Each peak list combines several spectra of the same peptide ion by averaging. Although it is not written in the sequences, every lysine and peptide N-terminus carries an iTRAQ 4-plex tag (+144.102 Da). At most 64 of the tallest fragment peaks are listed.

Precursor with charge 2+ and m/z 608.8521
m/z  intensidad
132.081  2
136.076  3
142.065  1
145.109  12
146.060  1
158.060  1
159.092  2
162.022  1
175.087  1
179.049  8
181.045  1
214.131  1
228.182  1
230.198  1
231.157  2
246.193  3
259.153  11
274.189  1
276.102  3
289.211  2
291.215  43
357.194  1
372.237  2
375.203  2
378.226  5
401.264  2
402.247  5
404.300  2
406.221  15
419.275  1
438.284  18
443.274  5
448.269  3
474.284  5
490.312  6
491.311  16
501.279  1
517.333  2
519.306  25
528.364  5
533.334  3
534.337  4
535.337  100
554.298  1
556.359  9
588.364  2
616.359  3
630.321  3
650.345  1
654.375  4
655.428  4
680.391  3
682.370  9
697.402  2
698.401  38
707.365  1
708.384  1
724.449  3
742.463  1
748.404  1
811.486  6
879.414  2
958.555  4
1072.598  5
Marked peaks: [(291.22, "y1"), (438.28, "y2"), (535.34, "y3"), (698.40, "y4"), (811.49, "y5"), (958.56, "y6"), (259.15, "b1"), (406.22, "b2"), (519.31, "b3"), (682.37, "b4"), (274.19, "y1-NH3"), (517.33, "y3-H2O"), (680.39, "y4-H2O"), (231.16, "a1"), (378.23, "a2"), (491.31, "a3"), (654.38, "a4"), (136.08, "Y immonium"), (145.11, "tag ion")]
Proposed peptides:
1. NFIYPFK, high, 99%
PTMs: only the fixed ones
Calculated mass: 1215.6896 Da
Intensity explained: 73%
Bonds covered: 6 of 6
Order not shown by the fragments: none

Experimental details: The material is from Plasmodium falciparum. Fragmented by HCD.